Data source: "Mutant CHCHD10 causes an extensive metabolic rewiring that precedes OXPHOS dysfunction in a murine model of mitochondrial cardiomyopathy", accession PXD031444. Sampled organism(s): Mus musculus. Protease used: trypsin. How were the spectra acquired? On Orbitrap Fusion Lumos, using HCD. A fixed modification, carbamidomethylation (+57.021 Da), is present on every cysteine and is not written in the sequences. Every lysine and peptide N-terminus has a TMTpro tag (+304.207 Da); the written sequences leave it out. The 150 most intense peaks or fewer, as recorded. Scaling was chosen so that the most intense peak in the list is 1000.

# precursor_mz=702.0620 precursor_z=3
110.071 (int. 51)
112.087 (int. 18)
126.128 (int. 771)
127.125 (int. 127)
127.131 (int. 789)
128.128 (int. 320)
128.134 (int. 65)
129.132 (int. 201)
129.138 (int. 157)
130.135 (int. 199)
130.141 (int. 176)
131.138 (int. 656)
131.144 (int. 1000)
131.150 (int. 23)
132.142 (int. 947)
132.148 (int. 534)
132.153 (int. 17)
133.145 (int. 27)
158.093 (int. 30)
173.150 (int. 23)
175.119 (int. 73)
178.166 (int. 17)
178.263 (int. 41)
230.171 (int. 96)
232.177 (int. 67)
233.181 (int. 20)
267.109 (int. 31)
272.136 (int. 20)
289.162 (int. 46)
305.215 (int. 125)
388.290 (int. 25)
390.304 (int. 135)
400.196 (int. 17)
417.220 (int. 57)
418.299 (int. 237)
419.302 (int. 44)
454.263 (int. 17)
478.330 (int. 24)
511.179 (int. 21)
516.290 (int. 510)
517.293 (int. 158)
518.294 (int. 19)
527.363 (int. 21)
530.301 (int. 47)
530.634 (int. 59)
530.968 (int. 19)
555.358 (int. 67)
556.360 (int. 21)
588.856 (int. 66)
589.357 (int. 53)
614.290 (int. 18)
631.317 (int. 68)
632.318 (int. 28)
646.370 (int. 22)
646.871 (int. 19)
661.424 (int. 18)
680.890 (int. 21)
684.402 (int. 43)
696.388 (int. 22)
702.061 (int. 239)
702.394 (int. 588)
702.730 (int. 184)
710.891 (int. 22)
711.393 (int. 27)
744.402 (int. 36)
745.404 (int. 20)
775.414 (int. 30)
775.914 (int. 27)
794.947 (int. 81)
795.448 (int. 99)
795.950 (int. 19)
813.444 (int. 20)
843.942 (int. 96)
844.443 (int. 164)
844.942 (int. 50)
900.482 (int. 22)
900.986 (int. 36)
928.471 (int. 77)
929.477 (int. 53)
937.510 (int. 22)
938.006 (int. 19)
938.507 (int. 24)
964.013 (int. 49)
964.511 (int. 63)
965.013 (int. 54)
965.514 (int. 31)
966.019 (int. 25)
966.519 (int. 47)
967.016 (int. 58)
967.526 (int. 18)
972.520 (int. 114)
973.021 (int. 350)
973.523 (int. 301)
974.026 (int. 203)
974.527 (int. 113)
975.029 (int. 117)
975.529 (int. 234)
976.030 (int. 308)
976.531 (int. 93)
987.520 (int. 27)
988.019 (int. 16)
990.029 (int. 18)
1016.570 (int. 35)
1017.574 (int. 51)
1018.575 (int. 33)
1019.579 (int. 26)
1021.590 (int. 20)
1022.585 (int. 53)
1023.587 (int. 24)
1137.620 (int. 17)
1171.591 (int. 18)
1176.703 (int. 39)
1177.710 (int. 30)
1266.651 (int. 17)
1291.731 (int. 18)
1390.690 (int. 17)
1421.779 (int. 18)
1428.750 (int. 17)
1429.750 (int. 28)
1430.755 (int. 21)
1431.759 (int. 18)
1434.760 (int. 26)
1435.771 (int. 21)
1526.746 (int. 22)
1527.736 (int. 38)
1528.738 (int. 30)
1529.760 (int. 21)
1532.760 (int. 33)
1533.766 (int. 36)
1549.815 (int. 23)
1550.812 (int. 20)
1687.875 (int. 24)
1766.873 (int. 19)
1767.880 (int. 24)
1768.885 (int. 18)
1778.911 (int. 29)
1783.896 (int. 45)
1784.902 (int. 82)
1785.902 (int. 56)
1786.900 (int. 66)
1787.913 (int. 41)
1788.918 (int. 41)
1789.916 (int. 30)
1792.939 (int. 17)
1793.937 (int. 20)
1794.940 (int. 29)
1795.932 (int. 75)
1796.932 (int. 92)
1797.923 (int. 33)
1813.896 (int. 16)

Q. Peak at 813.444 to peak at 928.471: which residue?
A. Delta = 115.027; match: aspartate (D) (residue mass 115.027).

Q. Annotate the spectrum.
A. 131.144 is tag reporter | 132.142 is tag reporter | 127.131 is tag reporter | 126.128 is tag reporter | 131.138 is tag reporter | 702.394 is parent^3 isotope | 132.148 is tag reporter | 516.290 is y5 | 128.128 is tag reporter | 702.061 is parent^3 | 418.299 is b1 | 129.132 is tag reporter | 130.135 is tag reporter | 702.730 is parent^3 2nd isotope | 130.141 is tag reporter | 844.443 is y12^2 isotope | 517.293 is y5 isotope | 129.138 is tag reporter | 390.304 is a1 | 127.125 is tag reporter | 305.215 is intact tag | 795.448 is b8^2 isotope | 843.942 is y12^2 | 794.947 is b8^2 | 928.471 is b5 | 175.119 is y1 | 631.317 is y6 | 555.358 is b2 | 588.856 is y8^2 | 128.134 is tag reporter | 417.220 is y4 | 929.477 is b5 isotope | 589.357 is y8^2 isotope | 110.071 is H immonium | 844.942 is y12^2 2nd isotope | 289.162 is y3 | 419.302 is b1 isotope | 684.402 is b3 | 1176.703 is y8 | 744.402 is y7 | 267.109 is int(HE) | 775.414 is y11^2 | 1177.710 is y8 isotope | 158.093 is y1-NH3 | 632.318 is y6 isotope | 133.145 is tag reporter | 711.393 is y10^2 isotope | 775.914 is y11^2 isotope | 1549.815 is y11 | 131.150 is tag reporter | 646.370 is y9^2 | 696.388 is parent-NH3^3 | 900.482 is a5 | 710.891 is y10^2 | 556.360 is b2 isotope | 680.890 is b6^2 | 511.179 is int(HEED) | 527.363 is a2 | 813.444 is b4 | 272.136 is y3-NH3 | 1550.812 is y11 isotope | 745.404 is y7 isotope | 795.950 is b8^2 2nd isotope | 518.294 is y5 2nd isotope | 646.871 is y9^2 isotope | 112.087 is R-NH3 immonium | 614.290 is y6-NH3 | 661.424 is int(DKI) | 1291.731 is y9 | 132.153 is tag reporter | 400.196 is y4-NH3

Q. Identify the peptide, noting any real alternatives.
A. IHEEDKIDVQGGR (prob. 99%)

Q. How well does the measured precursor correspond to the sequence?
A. m/z calculated: 702.0596. Resulting error: +3.4 ppm.

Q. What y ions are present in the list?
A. y1, y3, y4, y5, y6, y7, y8, y9, y10, y11 and y12.